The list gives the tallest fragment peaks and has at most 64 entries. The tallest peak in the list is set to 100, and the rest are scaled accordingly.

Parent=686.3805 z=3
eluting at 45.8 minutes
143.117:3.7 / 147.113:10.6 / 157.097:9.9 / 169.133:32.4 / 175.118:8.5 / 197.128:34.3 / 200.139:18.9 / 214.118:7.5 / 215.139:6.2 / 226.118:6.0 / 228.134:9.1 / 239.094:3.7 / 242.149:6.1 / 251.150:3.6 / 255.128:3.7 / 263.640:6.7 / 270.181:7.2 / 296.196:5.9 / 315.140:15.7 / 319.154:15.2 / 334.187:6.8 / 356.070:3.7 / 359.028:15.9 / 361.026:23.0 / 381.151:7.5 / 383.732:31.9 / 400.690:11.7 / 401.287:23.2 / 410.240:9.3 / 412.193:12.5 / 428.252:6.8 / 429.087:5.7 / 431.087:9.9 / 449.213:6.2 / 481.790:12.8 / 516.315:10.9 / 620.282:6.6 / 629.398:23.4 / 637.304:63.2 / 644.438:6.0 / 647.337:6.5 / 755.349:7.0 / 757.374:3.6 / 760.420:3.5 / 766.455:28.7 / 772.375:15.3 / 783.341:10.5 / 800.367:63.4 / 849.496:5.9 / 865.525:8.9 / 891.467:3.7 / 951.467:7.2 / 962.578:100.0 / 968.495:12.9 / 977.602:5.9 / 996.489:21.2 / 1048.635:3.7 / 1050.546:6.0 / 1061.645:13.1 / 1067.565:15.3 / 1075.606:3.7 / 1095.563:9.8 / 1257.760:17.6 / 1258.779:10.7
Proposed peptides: {"(+43.01)-RDPPQYPVVPVHLDRII": "99%"}
Modified residues: carbamylation on the N-terminus
Molecular formula: C94H149N27O25
Error: -1.0 ppm
Explained intensity: 72%
Bonds covered: 13 of 16
Fragment annotation: int. PV-CO at 169.133; int. PV at 197.128; int. PQ at 226.118; int. HL at 251.150; b4(2+) at 255.128; int. PVV at 296.196; b2 at 315.140; b5(2+) at 319.154; int. PVH at 334.187; y6(2+) at 383.732; b6(2+) at 400.690; y3 at 401.287; b3 at 412.193; b7(2+) at 449.213; y8(2+) at 481.790; y4 at 516.315; b5-NH3 at 620.282; y5 at 629.398; b5 at 637.304; y6 at 766.455; a6 at 772.375; b6-NH3 at 783.341; b6 at 800.367; y7 at 865.525; y8 at 962.578; a8 at 968.495; b8 at 996.489; y9 at 1061.645; a9 at 1067.565; b9 at 1095.563; y11 at 1257.760

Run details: Sampled organism(s): Homo sapiens. Conditions of this sample: material: lung tissue; clinical group: lung squamous cell carcinoma tumor; method: label-free LC-MS/MS, Q Exactive, basic reversed-phase fractionation; fraction: bRPLC fraction 06. Precursors were fragmented using HCD.